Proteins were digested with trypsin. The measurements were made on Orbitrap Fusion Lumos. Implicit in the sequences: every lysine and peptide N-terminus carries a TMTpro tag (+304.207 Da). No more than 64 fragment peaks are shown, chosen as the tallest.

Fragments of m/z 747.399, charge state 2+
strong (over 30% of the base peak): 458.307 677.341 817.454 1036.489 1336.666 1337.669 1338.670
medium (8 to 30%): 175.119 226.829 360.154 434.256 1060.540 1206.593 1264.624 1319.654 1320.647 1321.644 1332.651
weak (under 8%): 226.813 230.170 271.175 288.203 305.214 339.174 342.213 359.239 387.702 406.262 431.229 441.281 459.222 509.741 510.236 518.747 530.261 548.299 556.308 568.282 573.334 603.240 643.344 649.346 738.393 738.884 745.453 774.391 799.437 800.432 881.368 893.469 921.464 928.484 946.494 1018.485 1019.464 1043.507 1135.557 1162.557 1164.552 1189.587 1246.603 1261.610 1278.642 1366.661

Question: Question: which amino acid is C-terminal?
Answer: Arginine, R.

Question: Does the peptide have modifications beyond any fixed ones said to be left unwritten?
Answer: No modifications to list.

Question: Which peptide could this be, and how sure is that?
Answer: ENEPFDVALR (99%)

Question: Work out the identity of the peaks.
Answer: 175.119: y1; 271.175: y2-NH3; 288.203: y2; 305.214: tag ion; 342.213: y3-NH3; 359.239: y3; 360.154: internal PFD; 406.262: a1; 434.256: b1; 441.281: y4-NH3; 458.307: y4; 459.222: internal PFDV; 530.261: internal PFDVA; 548.299: b2; 556.308: y5-NH3; 573.334: y5; 643.344: internal PFDVAL; 649.346: a3; 677.341: b3; 738.393: precursor-H2O++; 738.884: precursor-NH3++; 774.391: b4; 799.437: y7-H2O; 800.432: y7-NH3; 817.454: y7; 893.469: a5; 921.464: b5; 928.484: y8-H2O; 946.494: y8; 1018.485: b6-H2O; 1019.464: b6-NH3; 1036.489: b6; 1043.507: y9-NH3; 1060.540: y9; 1135.557: b7; 1206.593: b8

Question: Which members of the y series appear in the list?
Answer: y1, y2, y3, y4, y5, y7, y8 and y9.